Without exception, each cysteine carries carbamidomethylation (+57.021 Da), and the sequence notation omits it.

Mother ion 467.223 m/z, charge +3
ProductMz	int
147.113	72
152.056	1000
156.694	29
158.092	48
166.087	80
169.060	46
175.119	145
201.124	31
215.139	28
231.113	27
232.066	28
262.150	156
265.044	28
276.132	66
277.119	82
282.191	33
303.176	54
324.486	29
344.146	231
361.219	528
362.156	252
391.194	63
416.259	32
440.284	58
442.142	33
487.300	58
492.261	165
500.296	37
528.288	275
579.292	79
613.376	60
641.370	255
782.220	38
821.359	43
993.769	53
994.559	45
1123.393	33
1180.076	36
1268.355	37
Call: KFDLSDDSMVSR (99%)
Molecular formula: C58H94N16O22S; Calculated monoisotopic mass: 1398.6449 Da; Matched intensity: 27%; Bond coverage: 6 of 11; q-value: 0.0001; Taxon: Caenorhabditis elegans; Measured neutral mass: 1398.647 Da; Order not shown by the fragments: K1-D3, L4-D7
Fragment matches: 175.119: y1+ | 262.150: y2+ | 361.219: y3+ | 492.261: y4+ | 579.292: y5+ | 391.194: b3+ | 158.092: y1-NH3+

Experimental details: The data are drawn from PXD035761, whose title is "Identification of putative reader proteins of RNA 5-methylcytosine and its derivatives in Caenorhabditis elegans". The sample originates from Caenorhabditis elegans. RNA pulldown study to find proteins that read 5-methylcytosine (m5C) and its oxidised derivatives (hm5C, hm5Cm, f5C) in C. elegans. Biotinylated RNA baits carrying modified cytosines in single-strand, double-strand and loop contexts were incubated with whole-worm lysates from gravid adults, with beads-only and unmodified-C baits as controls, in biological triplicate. The sample: material: whole worm lysate, RNA bait pulldown; time: gravid adult; medium: NGM plates with E. coli HB101. Digest: trypsin. Spectrometer: Q Exactive. Where isotope peaks gave a fragment's charge, it was converted to its singly charged m/z.